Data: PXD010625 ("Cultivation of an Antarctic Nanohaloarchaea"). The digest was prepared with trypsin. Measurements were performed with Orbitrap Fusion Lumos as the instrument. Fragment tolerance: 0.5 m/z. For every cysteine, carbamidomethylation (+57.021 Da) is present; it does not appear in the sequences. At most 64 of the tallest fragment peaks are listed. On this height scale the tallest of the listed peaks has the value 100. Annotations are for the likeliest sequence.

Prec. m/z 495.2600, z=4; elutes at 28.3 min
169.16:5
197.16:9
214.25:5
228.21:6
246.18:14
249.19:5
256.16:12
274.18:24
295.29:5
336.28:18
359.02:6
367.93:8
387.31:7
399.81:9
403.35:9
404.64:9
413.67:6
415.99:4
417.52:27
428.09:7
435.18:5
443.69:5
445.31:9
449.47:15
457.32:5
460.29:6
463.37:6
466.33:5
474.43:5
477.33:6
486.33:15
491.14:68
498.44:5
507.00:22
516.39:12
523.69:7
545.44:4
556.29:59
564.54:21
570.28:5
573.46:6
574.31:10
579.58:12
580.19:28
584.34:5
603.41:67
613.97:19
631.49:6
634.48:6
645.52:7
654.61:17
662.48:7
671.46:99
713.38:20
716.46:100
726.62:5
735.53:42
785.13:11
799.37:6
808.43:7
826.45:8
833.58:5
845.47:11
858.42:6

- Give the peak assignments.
  445.31 = y4, 574.31 = y5, 336.28 = y6++, 808.43 = y7, 404.64 = y7++, 507.00 = y9++, 564.54 = y10++, 613.97 = y11++, 735.53 = y13++, 785.13 = y14++, 654.61 = b12++, 556.29 = y15+++ or y5-H2O, 671.46 = y6 or y12++

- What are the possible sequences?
  QIAPVKDVDGFHPENVGR
Match confidence: secure

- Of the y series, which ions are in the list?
  y4, y5, y6, y7, y9, y10, y11, y13 and y14.

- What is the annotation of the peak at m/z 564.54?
  Ion y10++ is the peak at m/z 564.54: the last 10 residues (DGFHPENVGR), charge 2+.

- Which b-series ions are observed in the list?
  b12.

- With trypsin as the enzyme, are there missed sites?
  Number missed: 1, directly after K6.